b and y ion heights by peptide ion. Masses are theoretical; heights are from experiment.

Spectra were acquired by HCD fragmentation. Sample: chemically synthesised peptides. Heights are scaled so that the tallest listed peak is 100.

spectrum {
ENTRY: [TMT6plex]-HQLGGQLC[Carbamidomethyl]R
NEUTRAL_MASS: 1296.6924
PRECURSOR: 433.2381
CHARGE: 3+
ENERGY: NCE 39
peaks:
367.229 | 100 (b1)
690.335 | 64 (y6)
495.288 | 46 (b2)
248.147 | 43 (b2²⁺)
175.119 | 23 (y1)
448.234 | 18 (y3)
633.314 | 18 (y5)
184.118 | 16 (b1²⁺)
335.150 | 14 (y2)
803.419 | 9 (y7)
576.292 | 6 (y4)
333.200 | 4 (b4²⁺)
361.711 | 4 (b5²⁺)
304.690 | 2 (b3²⁺)
608.372 | 2 (b3)
665.393 | 2 (b4)
722.415 | 2 (b5)
425.740 | 1 (b6²⁺)
}

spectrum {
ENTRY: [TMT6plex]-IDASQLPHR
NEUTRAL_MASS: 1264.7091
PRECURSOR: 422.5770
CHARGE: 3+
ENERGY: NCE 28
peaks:
409.231 | 100 (y3)
744.409 | 35 (b5)
529.318 | 30 (b3)
175.119 | 19 (y1)
205.119 | 19 (y3²⁺)
458.281 | 19 (b2)
616.350 | 17 (b4)
522.315 | 16 (y4)
312.178 | 9 (y2)
650.373 | 5 (y5)
857.493 | 4 (b6)
261.661 | 3 (y4²⁺)
343.254 | 3 (b1)
369.206 | 2 (y6²⁺)
}

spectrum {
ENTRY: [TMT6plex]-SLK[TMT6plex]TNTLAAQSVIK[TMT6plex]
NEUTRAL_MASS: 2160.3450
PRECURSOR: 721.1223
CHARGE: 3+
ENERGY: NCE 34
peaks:
644.405 | 100 (b8²⁺)
608.887 | 79 (b7²⁺)
679.924 | 62 (b9²⁺)
552.345 | 60 (b6²⁺)
675.460 | 58 (y4)
489.360 | 57 (y2)
376.276 | 56 (y1)
743.953 | 46 (b10²⁺)
787.469 | 31 (b11²⁺)
1002.635 | 30 (b5)
588.428 | 28 (y3)
874.556 | 25 (y6)
803.519 | 24 (y5)
501.821 | 23 (b5²⁺)
945.593 | 23 (y7)
837.004 | 11 (b12²⁺)
394.276 | 8 (b3²⁺)
317.202 | 7 (b1)
444.800 | 6 (b4²⁺)
1058.677 | 6 (y8)
893.546 | 5 (b13²⁺)
1358.841 | 4 (b9)
430.286 | 3 (b2)
866.540 | 3 (y12²⁺)
1287.804 | 3 (b8)
529.842 | 2 (y8²⁺)
923.082 | 2 (y13²⁺)
1216.767 | 2 (b7)
}

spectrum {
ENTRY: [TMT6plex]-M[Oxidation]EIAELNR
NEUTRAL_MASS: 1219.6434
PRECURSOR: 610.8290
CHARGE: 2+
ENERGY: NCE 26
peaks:
402.246 | 100 (y3)
819.412 | 90 (b5)
175.119 | 75 (y1)
715.410 | 43 (y6)
1046.539 | 43 (b7)
506.248 | 33 (b2)
844.452 | 30 (y7)
690.369 | 26 (b4)
932.496 | 23 (b6)
377.206 | 16 (b1)
619.332 | 15 (b3)
531.289 | 9 (y4)
289.162 | 6 (y2)
}

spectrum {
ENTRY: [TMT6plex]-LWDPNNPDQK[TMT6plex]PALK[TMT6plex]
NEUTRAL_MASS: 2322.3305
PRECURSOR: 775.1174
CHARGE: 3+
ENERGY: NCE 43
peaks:
644.361 | 100 (b3)
657.450 | 77 (y4)
343.254 | 64 (b1)
376.276 | 40 (y1)
489.360 | 21 (y2)
529.334 | 20 (b2)
571.887 | 15 (y6²⁺)
560.397 | 9 (y3)
677.927 | 9 (y8²⁺)
840.496 | 6 (y11²⁺)
855.456 | 6 (b5)
969.499 | 5 (b6)
507.857 | 4 (y5²⁺)
1014.708 | 3 (y5)
1181.579 | 3 (b8)
734.948 | 2 (y9²⁺)
1354.846 | 2 (y8)
}

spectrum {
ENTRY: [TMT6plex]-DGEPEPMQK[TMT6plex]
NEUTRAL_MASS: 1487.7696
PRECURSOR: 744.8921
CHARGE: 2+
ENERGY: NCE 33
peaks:
732.428 | 100 (y4)
531.261 | 99 (b3)
958.523 | 93 (y6)
345.197 | 65 (b1)
757.357 | 55 (b5)
1144.587 | 47 (y8)
376.276 | 34 (y1)
504.334 | 16 (y2)
985.450 | 11 (b7)
402.219 | 6 (b2)
635.375 | 6 (y3)
1113.508 | 6 (b8)
628.314 | 5 (b4)
366.717 | 4 (y4²⁺)
861.470 | 4 (y5)
}

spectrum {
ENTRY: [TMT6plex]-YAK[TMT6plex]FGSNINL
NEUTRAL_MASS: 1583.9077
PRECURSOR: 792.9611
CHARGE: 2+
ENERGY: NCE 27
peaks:
670.392 | 100 (b8²⁺)
727.414 | 96 (b9²⁺)
613.850 | 50 (b7²⁺)
764.394 | 11 (y7)
393.234 | 10 (b1)
556.829 | 7 (b6²⁺)
821.529 | 7 (b3)
1192.689 | 7 (y9)
464.271 | 6 (b2)
246.145 | 5 (y2)
513.313 | 4 (b5²⁺)
1121.652 | 4 (y8)
1339.777 | 3 (b8)
968.597 | 2 (b4)
1025.618 | 2 (b5)
1226.693 | 2 (b7)
}

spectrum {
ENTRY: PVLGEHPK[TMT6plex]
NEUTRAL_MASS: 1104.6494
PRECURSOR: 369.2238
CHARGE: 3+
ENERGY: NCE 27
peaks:
473.328 | 100 (y2)
455.271 | 81 (y6²⁺)
504.806 | 42 (y7²⁺)
237.168 | 35 (y2²⁺)
305.697 | 26 (y3²⁺)
398.729 | 22 (y5²⁺)
197.128 | 18 (b2)
376.276 | 18 (y1)
370.219 | 7 (y4²⁺)
496.277 | 6 (b5)
317.171 | 4 (b6²⁺)
610.387 | 4 (y3)
310.213 | 3 (b3)
633.336 | 3 (b6)
367.234 | 2 (b4)
796.451 | 2 (y5)
}

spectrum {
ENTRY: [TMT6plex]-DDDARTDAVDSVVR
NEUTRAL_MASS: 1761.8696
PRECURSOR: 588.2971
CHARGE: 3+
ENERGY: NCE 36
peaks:
594.820 | 100 (y11²⁺)
575.251 | 72 (b3)
460.288 | 28 (y4)
652.302 | 28 (b10²⁺)
175.119 | 24 (y1)
509.736 | 21 (b7²⁺)
695.818 | 14 (b11²⁺)
460.224 | 11 (b2)
674.383 | 6 (y6)
401.698 | 5 (b5²⁺)
961.495 | 5 (y9)
345.197 | 4 (b1)
545.254 | 4 (b8²⁺)
646.288 | 4 (b4)
709.847 | 4 (y13²⁺)
794.886 | 4 (b13²⁺)
860.447 | 4 (y8)
274.187 | 2 (y2)
559.302 | 2 (y10²⁺)
373.256 | 1 (y3)
452.222 | 1 (b6²⁺)
}